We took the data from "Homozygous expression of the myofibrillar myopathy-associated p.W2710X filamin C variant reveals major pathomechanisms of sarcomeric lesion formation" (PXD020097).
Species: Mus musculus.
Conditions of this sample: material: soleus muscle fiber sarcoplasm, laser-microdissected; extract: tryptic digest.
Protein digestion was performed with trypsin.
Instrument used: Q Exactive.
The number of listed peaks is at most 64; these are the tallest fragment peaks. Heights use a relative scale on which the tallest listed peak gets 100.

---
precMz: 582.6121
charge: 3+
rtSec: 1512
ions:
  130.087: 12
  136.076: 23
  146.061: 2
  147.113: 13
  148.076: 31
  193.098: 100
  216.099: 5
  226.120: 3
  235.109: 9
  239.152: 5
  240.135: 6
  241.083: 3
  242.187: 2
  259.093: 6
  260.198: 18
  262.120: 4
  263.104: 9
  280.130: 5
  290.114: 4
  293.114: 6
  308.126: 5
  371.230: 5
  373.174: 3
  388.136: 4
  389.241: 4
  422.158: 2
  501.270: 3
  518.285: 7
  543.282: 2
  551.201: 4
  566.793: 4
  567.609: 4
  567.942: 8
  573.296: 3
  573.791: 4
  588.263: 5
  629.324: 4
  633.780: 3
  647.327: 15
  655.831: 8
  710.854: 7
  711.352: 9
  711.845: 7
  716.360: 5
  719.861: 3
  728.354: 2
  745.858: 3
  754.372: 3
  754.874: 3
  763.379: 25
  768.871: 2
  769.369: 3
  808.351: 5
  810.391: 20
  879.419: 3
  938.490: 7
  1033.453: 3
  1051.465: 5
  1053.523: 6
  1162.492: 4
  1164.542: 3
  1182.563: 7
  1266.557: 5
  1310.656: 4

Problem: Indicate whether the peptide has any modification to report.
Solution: Yes. Modification list: carbamidomethylation on the N-terminus.

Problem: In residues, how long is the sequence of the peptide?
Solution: Its length is 13 residues.

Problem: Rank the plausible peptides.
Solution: (+57.02)-YSQKEDKYEEEIK - 90%

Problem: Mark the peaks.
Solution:
130.087,y1-NH3
136.076,imm Y
147.113,y1
193.098,a1
216.099,int SQ
241.083,int EE-H2O
242.187,y2-H2O
259.093,int EE
260.198,y2
280.130,a2
290.114,b2-H2O
293.114,int YE
308.126,b2
371.230,y3-H2O
373.174,int KED
388.136,int EEE
389.241,y3
422.158,int YEE
501.270,int KEDK
518.285,y4
551.201,int YEEE
629.324,y5-H2O
647.327,y5
655.831,y10++
710.854,y11-H2O++
711.352,y11-NH3++
719.861,y11++
754.372,y12-H2O++
754.874,y12-H2O++ iso1
763.379,y12++
808.351,b6
810.391,y6
938.490,y7
1053.523,y8
1164.542,y9-H2O
1182.563,y9
1310.656,y10

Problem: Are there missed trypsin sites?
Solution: Missed cleavages: 2; C-terminal to K4 and K7.

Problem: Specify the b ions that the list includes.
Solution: b2 and b6.

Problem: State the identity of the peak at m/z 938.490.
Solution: At m/z 938.490: y7, corresponding to the last 7 residues (KYEEEIK), charge 1+.

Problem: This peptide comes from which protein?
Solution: Tropomyosin alpha-3 chain (Tpm3, P21107), residues 215 to 227; number of other genes with the same peptide: 2.